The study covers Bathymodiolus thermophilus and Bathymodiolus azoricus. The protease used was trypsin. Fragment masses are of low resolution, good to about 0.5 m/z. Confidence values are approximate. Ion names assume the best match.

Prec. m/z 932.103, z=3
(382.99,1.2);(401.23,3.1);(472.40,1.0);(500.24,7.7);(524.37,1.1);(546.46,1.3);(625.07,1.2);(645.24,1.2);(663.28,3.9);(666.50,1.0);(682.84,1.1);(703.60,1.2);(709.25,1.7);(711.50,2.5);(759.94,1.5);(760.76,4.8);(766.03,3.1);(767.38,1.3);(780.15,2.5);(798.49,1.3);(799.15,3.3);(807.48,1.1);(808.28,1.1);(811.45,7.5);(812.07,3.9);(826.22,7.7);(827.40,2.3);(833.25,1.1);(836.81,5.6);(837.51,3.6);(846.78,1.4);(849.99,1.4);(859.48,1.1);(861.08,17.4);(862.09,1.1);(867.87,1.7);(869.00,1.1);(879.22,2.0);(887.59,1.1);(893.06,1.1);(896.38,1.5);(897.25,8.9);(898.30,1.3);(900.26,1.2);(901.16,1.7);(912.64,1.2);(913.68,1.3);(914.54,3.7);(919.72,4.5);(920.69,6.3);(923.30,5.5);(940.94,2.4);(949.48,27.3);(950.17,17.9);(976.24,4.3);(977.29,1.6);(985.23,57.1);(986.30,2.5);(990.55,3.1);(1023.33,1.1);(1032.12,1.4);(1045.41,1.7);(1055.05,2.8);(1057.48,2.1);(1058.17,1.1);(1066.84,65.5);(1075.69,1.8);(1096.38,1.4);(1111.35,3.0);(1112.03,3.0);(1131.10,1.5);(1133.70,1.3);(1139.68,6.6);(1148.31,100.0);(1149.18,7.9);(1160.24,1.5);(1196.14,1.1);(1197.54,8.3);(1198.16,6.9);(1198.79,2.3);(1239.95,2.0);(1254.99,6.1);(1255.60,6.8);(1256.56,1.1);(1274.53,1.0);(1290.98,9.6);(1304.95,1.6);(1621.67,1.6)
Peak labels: 990.55 is y9 | 949.48 is y17^2 | 985.23 is y18^2 +A | 1066.84 is y19^2 +Y | 711.50 is y19^3 | 1148.31 is y20^2 +Y | 1197.54 is y21^2 +V | 1254.99 is y22^2 +D | 1290.98 is y23^2 +A | 861.08 is y23^3 | 500.24 is b5 | 663.28 is b6 +Y | 826.22 is b7 +Y | 897.25 is b8 +A | 1057.48 is y19-H2O^2 | 827.40 is b7 isotope | 898.30 is b8 isotope
First choice: DVADVYYAPEEANHMVNHYTGIASK (90%)
Formula: C123H180N32O41S
Matched intensity: 64%
Backbone bonds with an ion: 8 of 24
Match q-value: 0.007
Precursor neutral mass: 2793.287 Da